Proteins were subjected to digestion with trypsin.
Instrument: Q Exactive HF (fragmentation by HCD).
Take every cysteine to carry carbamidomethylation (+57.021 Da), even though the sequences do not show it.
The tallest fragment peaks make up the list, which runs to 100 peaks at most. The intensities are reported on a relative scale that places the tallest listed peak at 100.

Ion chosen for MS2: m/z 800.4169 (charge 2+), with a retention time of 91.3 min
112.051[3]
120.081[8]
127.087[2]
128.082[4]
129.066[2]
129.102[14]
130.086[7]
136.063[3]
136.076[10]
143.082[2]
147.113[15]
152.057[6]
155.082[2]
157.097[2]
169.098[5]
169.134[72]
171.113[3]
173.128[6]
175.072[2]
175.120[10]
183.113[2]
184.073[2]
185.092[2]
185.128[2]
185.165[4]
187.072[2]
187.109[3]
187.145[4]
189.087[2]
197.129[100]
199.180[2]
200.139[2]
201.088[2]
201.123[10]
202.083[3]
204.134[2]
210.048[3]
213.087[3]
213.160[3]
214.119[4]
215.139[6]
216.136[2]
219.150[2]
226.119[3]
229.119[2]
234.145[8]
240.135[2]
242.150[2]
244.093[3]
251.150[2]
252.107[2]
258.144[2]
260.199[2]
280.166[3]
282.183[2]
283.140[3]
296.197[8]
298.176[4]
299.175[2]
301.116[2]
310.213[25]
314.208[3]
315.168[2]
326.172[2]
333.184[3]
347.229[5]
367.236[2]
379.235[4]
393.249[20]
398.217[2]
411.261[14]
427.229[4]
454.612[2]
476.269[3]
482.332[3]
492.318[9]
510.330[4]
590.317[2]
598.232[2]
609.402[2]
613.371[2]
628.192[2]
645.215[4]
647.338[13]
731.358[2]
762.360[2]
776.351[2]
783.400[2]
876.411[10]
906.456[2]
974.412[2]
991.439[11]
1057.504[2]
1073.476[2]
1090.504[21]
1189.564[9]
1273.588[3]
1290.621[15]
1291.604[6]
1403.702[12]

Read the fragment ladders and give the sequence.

From precursor m/z 800.4169 and charge 2+, the neutral mass comes to 1598.819 Da.

y-ion ladder, read starting at the C-terminus, from H2O plus a proton (19.018):
y1 147.113: +128.095 = K
y2 234.145: +87.032 = S
y3 347.229: +113.084 = L/I
y4 476.269: +129.040 = E
y5 590.317: +114.048 = N
y6 647.338: +57.021 = G
y7 762.360: +115.022 = D
y8 876.411: +114.051 = N
y9 991.439: +115.028 = D
y10 1090.504: +99.065 = V
y11 1189.564: +99.060 = V
y12 1290.621: +101.057 = T
y13 1403.702: +113.081 = L/I
Remaining mass between the last y ion and MH+: 196.12 = a mass that would fit P + V

Reading from the N-terminal end, the b series starts at a proton (1.007):
b2 197.129: +196.122 = a mass that would fit P + V
b3 310.213: +113.084 = L/I
b4 411.261: +101.048 = T
b5 510.330: +99.069 = V
b6 609.402: +99.072 = V

Combined: <gap 196.122>LTVVDNDGNELSK. These steps give only the mass of each gap. Leu and Ile weigh the same, so both are written L.

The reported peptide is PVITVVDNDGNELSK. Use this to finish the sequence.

- PV: calculated 196.121, observed 196.122
Calculated mass 1598.815 Da; observed 1598.819 Da.

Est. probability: 99%
Peak labels: 129.10: y1-H2O | 130.09: y1-NH3 | 147.11: y1 | 169.13: a2 | 173.13: internal TV-CO | 183.11: internal TV-H2O | 185.17: internal VI-CO | 187.15: internal IT-CO | 197.13: b2 | 201.12: internal TV | 213.16: internal VI | 215.14: internal IT | 216.14: y2-H2O | 234.15: y2 | 244.09: internal NE | 296.20: internal VIT-H2O | 301.12: internal GNE | 310.21: b3 | 314.21: internal VIT | 347.23: y3 | 393.25: b4-H2O | 411.26: b4 | 476.27: y4 | 482.33: a5 | 492.32: b5-H2O | 510.33: b5 | 590.32: y5 | 609.40: b6 | 647.34: y6 | 762.36: y7 | 876.41: y8 | 974.41: y9-NH3 | 991.44: y9 | 1073.48: y10-NH3 | 1090.50: y10 | 1189.56: y11 | 1273.59: y12-NH3 | 1290.62: y12 | 1403.70: y13